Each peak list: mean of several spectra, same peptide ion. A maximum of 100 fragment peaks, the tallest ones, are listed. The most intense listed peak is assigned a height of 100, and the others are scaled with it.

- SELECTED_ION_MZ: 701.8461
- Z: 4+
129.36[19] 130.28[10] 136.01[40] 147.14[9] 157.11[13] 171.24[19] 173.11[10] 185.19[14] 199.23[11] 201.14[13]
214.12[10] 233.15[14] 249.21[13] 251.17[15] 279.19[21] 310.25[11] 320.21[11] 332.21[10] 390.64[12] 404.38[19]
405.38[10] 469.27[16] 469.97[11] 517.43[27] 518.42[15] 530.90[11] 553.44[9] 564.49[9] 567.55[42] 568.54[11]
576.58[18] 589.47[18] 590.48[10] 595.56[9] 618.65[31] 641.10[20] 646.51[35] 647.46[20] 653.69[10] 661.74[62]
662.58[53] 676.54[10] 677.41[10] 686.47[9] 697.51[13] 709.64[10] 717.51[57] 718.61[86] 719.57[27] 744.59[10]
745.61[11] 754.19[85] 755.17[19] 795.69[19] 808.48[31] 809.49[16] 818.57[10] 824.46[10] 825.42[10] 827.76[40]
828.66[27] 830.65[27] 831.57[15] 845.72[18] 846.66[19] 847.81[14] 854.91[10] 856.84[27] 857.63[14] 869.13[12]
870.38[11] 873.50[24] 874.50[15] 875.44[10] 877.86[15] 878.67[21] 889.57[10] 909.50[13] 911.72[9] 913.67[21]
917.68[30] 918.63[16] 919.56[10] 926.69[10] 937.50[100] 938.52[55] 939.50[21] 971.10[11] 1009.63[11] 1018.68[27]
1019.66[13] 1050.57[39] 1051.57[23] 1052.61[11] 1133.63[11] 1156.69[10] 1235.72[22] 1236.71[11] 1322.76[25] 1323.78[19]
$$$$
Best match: M(+15.99)LRDEFELTM(+15.99)ALSGC(+57.02)TSLAEITRK
Confidence: firm, 99%
Could also be: n/a
Formula: C117H198N32O41S3; Calculated monoisotopic mass: 2803.3554 Da; Matched intensity: 50%; From protein: Glycolate oxidase 1 (GO1, A0A3L6E0R4); Location: 330-353; Protein's organism: Zea mays
Peak assignments: [(937.50, "b7"), (718.61, "y13²⁺"), (754.19, "y14²⁺"), (661.74, "y12²⁺"), (717.51, "y6"), (938.52, "b7 M+1"), (827.76, "y15²⁺"), (1050.57, "b8"), (646.51, "y5"), (808.48, "b6"), (618.65, "y11²⁺"), (917.68, "y8"), (830.65, "y7"), (1018.68, "y9"), (517.43, "y4"), (1322.76, "y12"), (1051.57, "b8 M+1"), (1235.72, "y11"), (647.46, "y5 M+1"), (1323.78, "y12 M+1"), (404.38, "y3"), (576.58, "b9²⁺"), (809.49, "b6 M+1"), (469.27, "b7²⁺"), (918.63, "y8 M+1"), (831.57, "y7 M+1"), (1019.66, "y9 M+1"), (909.50, "a7"), (697.51, "precursor-H2O⁴⁺"), (1236.71, "y11 M+1"), (1133.63, "b9-H2O"), (147.14, "y1")]

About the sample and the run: The sample is from Zea mays. Ion dissociation was performed by HCD. Fragment masses are of low resolution, good to about 0.5 m/z.